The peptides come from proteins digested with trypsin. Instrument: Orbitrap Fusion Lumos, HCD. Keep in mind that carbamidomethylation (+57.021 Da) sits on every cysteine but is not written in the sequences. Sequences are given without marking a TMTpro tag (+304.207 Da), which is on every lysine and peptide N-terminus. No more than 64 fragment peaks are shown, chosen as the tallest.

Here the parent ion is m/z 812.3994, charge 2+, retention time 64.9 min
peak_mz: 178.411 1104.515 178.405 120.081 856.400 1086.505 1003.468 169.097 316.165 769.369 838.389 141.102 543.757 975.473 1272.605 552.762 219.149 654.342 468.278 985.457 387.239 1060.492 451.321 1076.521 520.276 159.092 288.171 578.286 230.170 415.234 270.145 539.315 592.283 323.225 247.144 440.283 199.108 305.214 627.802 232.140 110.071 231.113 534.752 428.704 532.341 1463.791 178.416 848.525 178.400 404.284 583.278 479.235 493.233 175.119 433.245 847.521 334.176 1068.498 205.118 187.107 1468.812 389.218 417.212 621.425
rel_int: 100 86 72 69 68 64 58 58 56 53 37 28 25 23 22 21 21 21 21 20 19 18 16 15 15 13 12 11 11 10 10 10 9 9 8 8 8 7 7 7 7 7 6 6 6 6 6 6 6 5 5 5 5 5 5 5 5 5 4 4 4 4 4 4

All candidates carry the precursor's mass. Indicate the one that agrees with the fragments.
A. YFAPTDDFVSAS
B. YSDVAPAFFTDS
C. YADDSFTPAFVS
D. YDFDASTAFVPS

C
A count of matched b and y ions gives 1 for A, 1 for B, 10 for C and 4 for D.

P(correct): 99%
Peak identities:
immonium F: 120.081
PA-CO internal: 141.102
PA internal: 169.097
y2-H2O: 187.107
TP internal: 199.108
y2: 205.118
FV-CO internal: 219.149
FV internal: 247.144
TPA internal: 270.145
whole tag: 305.214
PAF internal: 316.165
y3-H2O: 334.176
PAFV internal: 415.234
FTPA internal: 417.212
a1: 440.283
b1: 468.278
y5: 520.276
b2: 539.315
b3: 654.342
b4: 769.369
b5-H2O: 838.389
b5: 856.400
a6: 975.473
b6-H2O: 985.457
b6: 1003.468
a7: 1076.521
b7-H2O: 1086.505
b7: 1104.515
b9: 1272.605